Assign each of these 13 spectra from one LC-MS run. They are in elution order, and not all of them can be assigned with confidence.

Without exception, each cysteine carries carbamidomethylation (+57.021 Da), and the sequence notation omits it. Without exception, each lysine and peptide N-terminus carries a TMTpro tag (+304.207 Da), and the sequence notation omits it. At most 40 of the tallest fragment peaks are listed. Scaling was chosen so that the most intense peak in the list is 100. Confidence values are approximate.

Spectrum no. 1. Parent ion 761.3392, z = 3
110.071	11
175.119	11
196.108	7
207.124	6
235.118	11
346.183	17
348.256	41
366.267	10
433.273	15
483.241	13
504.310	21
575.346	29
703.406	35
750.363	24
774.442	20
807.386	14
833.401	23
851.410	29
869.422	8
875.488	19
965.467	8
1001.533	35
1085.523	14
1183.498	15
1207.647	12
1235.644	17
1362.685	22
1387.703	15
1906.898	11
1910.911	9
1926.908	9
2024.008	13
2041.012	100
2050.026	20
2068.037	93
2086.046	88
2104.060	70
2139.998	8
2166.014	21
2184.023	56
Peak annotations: 175.119 is y1 | 346.183 is y4 | 483.241 is y5 | 1183.498 is y11 | 433.273 is b1 | 504.310 is b2 | 575.346 is b3 | 703.406 is b4 | 774.442 is b5 | 875.488 is b6 | 750.363 is y8-H3PO4 | 851.410 is y9-H3PO4 | 1085.523 is y11-H3PO4 | 1001.533 is b8-H3PO4 | 1235.644 is b10-H3PO4 | 110.071 is immonium H
Ranked matches:
  QAAQATGS(ph)PHTS(ph)PTHGGGR | 65%
  QAAQATGS(ph)PHTSPT(ph)HGGGR | 35%
Neutral mass: 2280.996 Da

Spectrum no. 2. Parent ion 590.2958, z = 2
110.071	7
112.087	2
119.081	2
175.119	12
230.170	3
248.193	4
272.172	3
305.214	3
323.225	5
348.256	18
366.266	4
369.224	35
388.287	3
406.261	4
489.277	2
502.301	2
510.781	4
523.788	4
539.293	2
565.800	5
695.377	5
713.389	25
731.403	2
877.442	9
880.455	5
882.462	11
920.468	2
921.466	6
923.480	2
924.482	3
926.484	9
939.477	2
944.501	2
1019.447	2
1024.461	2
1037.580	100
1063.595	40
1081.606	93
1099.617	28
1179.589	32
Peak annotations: 175.119 is y1 | 272.172 is y2 | 369.224 is y3 | 406.261 is b1 | 539.293 is y5-H3PO4 | 713.389 is b4-H3PO4 | 1179.589 is prec | 110.071 is immonium H | 112.087 is immonium R-NH3 | 305.214 is cleaved tag
Ranked matches:
  THTS(ph)PPR | 90%
  THT(ph)SPPR | 5%
Formula: C41[13C]7H80N13[15N]2O17P
Bonds covered: 4 of 6
Protein: Hepatic and glial cell adhesion molecule (Hepacam, A0A8I6B3X3)
Neutral mass: 1178.577 Da

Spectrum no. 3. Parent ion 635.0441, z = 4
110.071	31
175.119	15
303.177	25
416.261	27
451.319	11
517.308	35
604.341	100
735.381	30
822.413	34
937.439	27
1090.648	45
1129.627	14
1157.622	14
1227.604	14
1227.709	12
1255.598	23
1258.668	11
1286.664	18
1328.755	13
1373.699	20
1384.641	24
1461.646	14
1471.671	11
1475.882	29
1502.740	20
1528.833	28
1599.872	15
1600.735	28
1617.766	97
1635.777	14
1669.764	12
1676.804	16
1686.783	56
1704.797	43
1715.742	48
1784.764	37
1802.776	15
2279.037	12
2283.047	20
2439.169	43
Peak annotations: 175.119 is y1 | 303.177 is y3 | 416.261 is y4 | 517.308 is y5 | 604.341 is y6 | 735.381 is y7 | 822.413 is y8 | 937.439 is y9 | 1255.598 is b7 | 1384.641 is b8 | 1471.671 is b9 | 1715.742 is b11 | 1802.776 is b12 | 1157.622 is b7-H3PO4 | 1286.664 is b8-H3PO4 | 1373.699 is b9-H3PO4 | 1502.740 is b10-H3PO4 | 1617.766 is b11-H3PO4 | 1704.797 is b12-H3PO4 | 1784.764 is b12-H2O | 1227.604 is a7 | 110.071 is immonium H
Ranked matches:
  RNS(ph)YRGHESEDSMSTLAGR | 98%
Formula: C93[13C]7H163N32[15N]2O39PS
Bonds covered: 11 of 18
Protein: Neogenin (Neo1, P97603)
Neutral mass: 2536.147 Da

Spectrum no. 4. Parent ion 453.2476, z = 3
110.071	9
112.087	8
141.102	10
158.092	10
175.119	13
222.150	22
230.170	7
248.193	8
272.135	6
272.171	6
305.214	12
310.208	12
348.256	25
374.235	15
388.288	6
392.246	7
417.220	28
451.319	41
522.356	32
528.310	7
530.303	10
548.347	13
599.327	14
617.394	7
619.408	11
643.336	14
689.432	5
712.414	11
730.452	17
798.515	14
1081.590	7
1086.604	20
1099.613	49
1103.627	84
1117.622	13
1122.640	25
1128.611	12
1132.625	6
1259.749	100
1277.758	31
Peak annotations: 175.119 is y1 | 417.220 is y5 | 530.303 is y6 | 392.246 is b1 | 548.347 is b2 | 158.092 is y1-NH3 | 272.135 is y3-NH3 | 599.327 is y7-H3PO4 | 712.414 is y8-H3PO4 | 730.452 is b4-H3PO4 | 112.087 is immonium R-NH3 | 305.214 is cleaved tag
Ranked matches:
  SRLS(ph)LGAGGR | 99%
Formula: C47[13C]7H98N17[15N]2O19P
Bonds covered: 5 of 9
Protein: Transmembrane protein 151A (Tmem151a, M0RAG0)
Neutral mass: 1356.721 Da

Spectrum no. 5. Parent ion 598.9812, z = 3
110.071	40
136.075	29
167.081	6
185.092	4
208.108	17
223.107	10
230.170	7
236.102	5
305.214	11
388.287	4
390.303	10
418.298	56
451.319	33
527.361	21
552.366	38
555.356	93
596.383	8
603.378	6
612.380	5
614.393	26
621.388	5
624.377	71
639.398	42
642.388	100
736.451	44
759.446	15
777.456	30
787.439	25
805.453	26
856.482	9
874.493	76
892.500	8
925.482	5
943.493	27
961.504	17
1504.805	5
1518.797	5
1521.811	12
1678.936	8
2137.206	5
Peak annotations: 451.319 is y1 | 552.366 is y2 | 639.398 is y3 | 736.451 is y4 | 418.298 is b1 | 555.356 is b2 | 642.388 is b3 | 805.453 is b4 | 621.388 is y3-H2O | 624.377 is b3-H2O | 787.439 is b4-H2O | 961.504 is b6-H3PO4 | 390.303 is a1 | 527.361 is a2 | 614.393 is a3 | 777.456 is a4 | 167.081 is internal PS-H2O | 185.092 is internal PS | 110.071 is immonium H | 136.075 is immonium Y | 305.214 is cleaved tag
Ranked matches:
  LHSYSS(ph)PSTK | 70%
  LHSYS(ph)SPSTK | 30%
Neutral mass: 1793.922 Da

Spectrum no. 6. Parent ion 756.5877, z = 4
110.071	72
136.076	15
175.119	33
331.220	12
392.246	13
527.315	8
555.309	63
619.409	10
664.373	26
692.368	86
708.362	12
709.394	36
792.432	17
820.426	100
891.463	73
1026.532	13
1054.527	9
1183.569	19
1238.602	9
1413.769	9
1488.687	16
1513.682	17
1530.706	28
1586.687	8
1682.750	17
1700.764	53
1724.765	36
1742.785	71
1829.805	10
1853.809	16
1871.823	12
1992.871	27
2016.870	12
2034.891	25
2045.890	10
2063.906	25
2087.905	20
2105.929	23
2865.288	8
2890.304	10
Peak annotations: 175.119 is y1 | 331.220 is y2 | 392.246 is b1 | 555.309 is b2 | 692.368 is b3 | 820.426 is b4 | 891.463 is b5 | 1054.527 is b6 | 1183.569 is b7 | 1238.602 is y10-H3PO4 | 1530.706 is y12-H3PO4 | 1742.785 is y14-H3PO4 | 1871.823 is y15-H3PO4 | 2034.891 is y16-H3PO4 | 2105.929 is y17-H3PO4 | 527.315 is a2 | 664.373 is a3 | 792.432 is a4 | 1026.532 is a6 | 110.071 is immonium H | 136.076 is immonium Y
Ranked matches:
  SYHQAYEPDYEGRYSPS(ph)YDRR | 50%
  SYHQAYEPDYEGRYS(ph)PSYDRR | 50%
Neutral mass: 3022.322 Da

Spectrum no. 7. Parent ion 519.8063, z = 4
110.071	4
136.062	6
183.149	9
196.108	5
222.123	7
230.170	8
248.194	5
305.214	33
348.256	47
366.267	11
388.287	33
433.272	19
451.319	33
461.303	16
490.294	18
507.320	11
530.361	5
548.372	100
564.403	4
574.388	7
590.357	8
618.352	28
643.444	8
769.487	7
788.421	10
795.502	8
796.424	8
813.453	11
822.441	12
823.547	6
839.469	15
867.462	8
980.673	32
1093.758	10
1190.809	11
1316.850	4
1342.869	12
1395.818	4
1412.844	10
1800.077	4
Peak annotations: 451.319 is y1 | 548.372 is y2 | 980.673 is y3 | 1093.758 is y4 | 1190.809 is y5 | 433.272 is b1 | 490.294 is b2 | 618.352 is b3 | 813.453 is b9^2 | 530.361 is y2-H2O | 788.421 is b5-H3PO4 | 590.357 is a3 | 643.444 is internal PIK | 305.214 is cleaved tag
Ranked matches:
  QGQTS(ph)PIKPK | 90%
  QGQT(ph)SPIKPK | 5%
Formula: C71[13C]21H158N17[15N]6O27P
Bonds covered: 8 of 9
Protein: Protein TANC2 (Tanc2, F1LTE0)
Neutral mass: 2075.196 Da

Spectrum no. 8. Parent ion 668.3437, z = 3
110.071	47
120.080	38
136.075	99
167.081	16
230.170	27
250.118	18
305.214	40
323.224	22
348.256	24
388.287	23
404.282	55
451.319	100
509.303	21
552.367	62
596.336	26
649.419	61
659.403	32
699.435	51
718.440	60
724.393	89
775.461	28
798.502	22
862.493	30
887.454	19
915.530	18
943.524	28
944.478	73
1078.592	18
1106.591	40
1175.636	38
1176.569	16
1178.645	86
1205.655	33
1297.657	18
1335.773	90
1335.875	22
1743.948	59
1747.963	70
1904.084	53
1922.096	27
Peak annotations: 451.319 is y1 | 552.367 is y2 | 649.419 is y3 | 509.303 is b2 | 596.336 is b3 | 724.393 is b4 | 887.454 is b5 | 944.478 is b6 | 718.440 is y4-H3PO4 | 775.461 is y5-H3PO4 | 862.493 is y6-H3PO4 | 120.080 is immonium F | 136.075 is immonium Y | 305.214 is cleaved tag
Ranked matches:
  GFSQYGVSGS(ph)PTK | 95%
  GFSQYGVS(ph)GSPTK | 5%
Formula: C74[13C]14H138N17[15N]4O29P
Bonds covered: 8 of 12
Neutral mass: 2002.009 Da

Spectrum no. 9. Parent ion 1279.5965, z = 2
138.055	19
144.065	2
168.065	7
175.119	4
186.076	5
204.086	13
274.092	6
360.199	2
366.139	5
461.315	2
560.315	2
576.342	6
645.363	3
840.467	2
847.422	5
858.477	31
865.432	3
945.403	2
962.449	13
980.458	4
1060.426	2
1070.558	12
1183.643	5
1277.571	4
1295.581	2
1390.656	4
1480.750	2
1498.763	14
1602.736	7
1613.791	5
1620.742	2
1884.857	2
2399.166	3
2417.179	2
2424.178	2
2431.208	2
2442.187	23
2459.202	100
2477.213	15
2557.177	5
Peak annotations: 175.119 is y1 | 360.199 is y3 | 560.315 is y5 | 858.477 is y8 | 1070.558 is y10 | 1183.643 is y11 | 1498.763 is y13 | 1613.791 is y14 | 461.315 is b1 | 576.342 is b2 | 945.403 is b5 | 1060.426 is b6 | 840.467 is y8-H2O | 1480.750 is y13-H2O | 1884.857 is y17-H3PO4 | 645.363 is b3-H3PO4 | 847.422 is b5-H3PO4 | 962.449 is b6-H3PO4 | 1277.571 is b8-H3PO4 | 1390.656 is b9-H3PO4 | 1602.736 is b11-H3PO4
Ranked matches:
  RDS(ph)SDDWEIPDGQITVGQR | 80%
  RDSS(ph)DDWEIPDGQITVGQR | 20%
Protein: non-specific serine/threonine protein kinase (Braf, A0ABK0LDY4)
Neutral mass: 2557.178 Da

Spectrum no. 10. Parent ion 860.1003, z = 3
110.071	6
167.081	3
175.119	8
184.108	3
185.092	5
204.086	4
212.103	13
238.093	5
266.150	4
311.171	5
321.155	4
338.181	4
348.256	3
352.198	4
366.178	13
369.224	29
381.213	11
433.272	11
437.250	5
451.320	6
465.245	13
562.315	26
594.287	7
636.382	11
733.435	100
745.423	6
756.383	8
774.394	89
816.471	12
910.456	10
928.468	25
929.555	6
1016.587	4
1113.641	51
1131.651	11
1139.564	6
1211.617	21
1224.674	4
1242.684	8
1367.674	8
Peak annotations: 175.119 is y1 | 369.224 is y3 | 636.382 is y6 | 733.435 is y7 | 1211.617 is y11 | 433.272 is b1 | 562.315 is b2 | 774.394 is b4 | 928.468 is b6 | 1139.564 is b8 | 1367.674 is b10 | 352.198 is y3-NH3 | 816.471 is y8-H3PO4 | 929.555 is y9-H3PO4 | 1016.587 is y10-H3PO4 | 1113.641 is y11-H3PO4 | 1242.684 is y12-H3PO4 | 756.383 is b4-H2O | 910.456 is b6-H2O | 167.081 is internal PS-H2O | 184.108 is internal PN-CO | 185.092 is internal PS | 212.103 is internal PN | 266.150 is internal PPA | 311.171 is internal PNV | 366.178 is internal PGPN | 465.245 is internal PGPNV | 594.287 is internal PGPNVE
Ranked matches:
  QEPDPGPNVEPSIT(ph)PPAVPPR | 98%
Formula: C105[13C]7H178N27[15N]2O38P
Bonds covered: 10 of 20
Neutral mass: 2577.279 Da

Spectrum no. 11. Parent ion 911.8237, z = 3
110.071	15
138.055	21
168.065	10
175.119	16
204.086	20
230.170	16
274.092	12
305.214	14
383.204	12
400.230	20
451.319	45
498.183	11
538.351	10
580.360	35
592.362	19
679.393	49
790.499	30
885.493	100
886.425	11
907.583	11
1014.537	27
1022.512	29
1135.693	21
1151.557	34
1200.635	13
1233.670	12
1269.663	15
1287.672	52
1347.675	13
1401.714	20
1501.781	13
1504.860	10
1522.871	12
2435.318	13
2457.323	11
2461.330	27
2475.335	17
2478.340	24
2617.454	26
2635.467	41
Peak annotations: 175.119 is y1 | 400.230 is y4 | 885.493 is y9 | 1014.537 is y10 | 1200.635 is y12 | 1401.714 is y14 | 1233.670 is b5 | 383.204 is y4-NH3 | 907.583 is b3-H3PO4 | 1135.693 is b5-H3PO4 | 1522.871 is b9-H3PO4 | 305.214 is cleaved tag
Ranked matches:
  KTS(ph)LDVSNSVEPGFLAPGAR | 70%
  KT(ph)SLDVSNSVEPGFLAPGAR | 20%
Neutral mass: 2732.449 Da

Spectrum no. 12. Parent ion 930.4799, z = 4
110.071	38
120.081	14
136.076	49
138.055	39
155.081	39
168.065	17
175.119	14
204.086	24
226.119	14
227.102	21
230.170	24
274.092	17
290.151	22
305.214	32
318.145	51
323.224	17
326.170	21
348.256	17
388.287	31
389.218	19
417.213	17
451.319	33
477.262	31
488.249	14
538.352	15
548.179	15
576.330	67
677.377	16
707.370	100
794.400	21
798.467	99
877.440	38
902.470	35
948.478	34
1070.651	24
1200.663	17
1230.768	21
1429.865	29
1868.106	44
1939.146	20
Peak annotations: 451.319 is y1 | 538.352 is y2 | 798.467 is y4 | 1230.768 is y5 | 1429.865 is y7 | 1868.106 is y11 | 1939.146 is y12 | 477.262 is b2 | 576.330 is b3 | 707.370 is b4 | 794.400 is b5 | 877.440 is b6-H2O | 948.478 is b7-H2O | 155.081 is internal PG | 227.102 is internal PE | 318.145 is internal VMS | 326.170 is internal PEV | 417.213 is internal PGYV | 488.249 is internal PGYVA | 136.076 is immonium Y | 305.214 is cleaved tag
Ranked matches:
  GDVMSTACGT(ph)PGYVAPEVLAQKPYSK | 55%
  GDVMST(ph)ACGTPGYVAPEVLAQKPYSK | 30%
Protein: calcium/calmodulin-dependent protein kinase (Camk1d, A6JLY7)
Neutral mass: 3717.890 Da

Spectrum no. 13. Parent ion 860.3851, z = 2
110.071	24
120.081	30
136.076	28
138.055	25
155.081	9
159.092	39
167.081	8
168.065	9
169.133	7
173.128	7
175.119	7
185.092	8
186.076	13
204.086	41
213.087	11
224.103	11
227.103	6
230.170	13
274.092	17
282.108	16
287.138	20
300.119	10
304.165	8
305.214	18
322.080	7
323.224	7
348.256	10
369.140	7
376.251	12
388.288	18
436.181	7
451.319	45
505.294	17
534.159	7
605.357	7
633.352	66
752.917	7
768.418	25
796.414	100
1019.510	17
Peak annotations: 304.165 is y2 | 376.251 is b1 | 505.294 is b2 | 633.352 is b3 | 796.414 is b4 | 1019.510 is b7-H3PO4 | 348.256 is a1 | 605.357 is a3 | 768.418 is a4 | 155.081 is internal PG | 185.092 is internal PD-CO | 213.087 is internal PD | 282.108 is internal PDS-H2O | 300.119 is internal PDS | 322.080 is internal PGS(ph) | 534.159 is internal PGS(ph)PD | 136.076 is immonium Y | 159.092 is immonium W | 305.214 is cleaved tag
Ranked matches:
  AEQYPGS(ph)PDSWV | 95%
  AEQYPGSPDS(ph)WV | 5%
Formula: C68[13C]7H108N15[15N]2O27P
Bonds covered: 5 of 11
Neutral mass: 1718.756 Da

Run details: The origin of the sample is Rattus norvegicus. Recorded for this sample: material: hippocampus; time: aged (70 weeks old at start); extract: phosphopeptide enrichment; tmt mix: ethanol gavage and water gavage rats; fraction: 4. Peptides were generated by digestion with trypsin. The peptides were measured on Q Exactive HF.